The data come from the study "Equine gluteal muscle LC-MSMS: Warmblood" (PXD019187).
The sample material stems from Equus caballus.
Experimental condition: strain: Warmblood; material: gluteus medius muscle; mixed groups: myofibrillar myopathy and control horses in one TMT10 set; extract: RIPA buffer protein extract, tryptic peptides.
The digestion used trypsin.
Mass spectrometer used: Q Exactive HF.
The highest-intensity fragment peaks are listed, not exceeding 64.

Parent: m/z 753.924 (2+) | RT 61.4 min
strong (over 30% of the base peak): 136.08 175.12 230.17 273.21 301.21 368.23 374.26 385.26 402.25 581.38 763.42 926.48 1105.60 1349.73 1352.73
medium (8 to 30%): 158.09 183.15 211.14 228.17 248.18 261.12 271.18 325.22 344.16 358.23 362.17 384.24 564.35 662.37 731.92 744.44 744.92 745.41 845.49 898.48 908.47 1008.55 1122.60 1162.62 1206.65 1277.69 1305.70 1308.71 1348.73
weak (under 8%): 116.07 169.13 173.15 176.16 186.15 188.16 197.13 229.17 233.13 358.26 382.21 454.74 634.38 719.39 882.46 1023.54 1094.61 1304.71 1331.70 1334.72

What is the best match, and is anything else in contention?
[TMT6plex]-ATPYTYPVPLR
Reliability: 99%

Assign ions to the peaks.
230.17 → intact tag
1105.60 → y9
301.21 → b1
402.25 → b2
368.23 → y3-NH3
175.12 → y1
926.48 → b6
136.08 → immonium Y
273.21 → a1
763.42 → b5
374.26 → a2
581.38 → y5
385.26 → y3
1206.65 → y10
183.15 → int(PL-CO)
1122.60 → b8
662.37 → b4
211.14 → int(PL)
845.49 → y7
898.48 → a6
744.44 → y6
362.17 → int(TPY)
271.18 → y2-NH3
1008.55 → y8
344.16 → int(TPY-H2O)
744.92 → prec-H2O++
908.47 → b6-H2O
261.12 → int(PY)
158.09 → y1-NH3
564.35 → y5-NH3
384.24 → b2-H2O
233.13 → int(PY-CO)
1094.61 → a8
169.13 → int(PV-CO)
197.13 → int(PV)
634.38 → a4
1023.54 → b7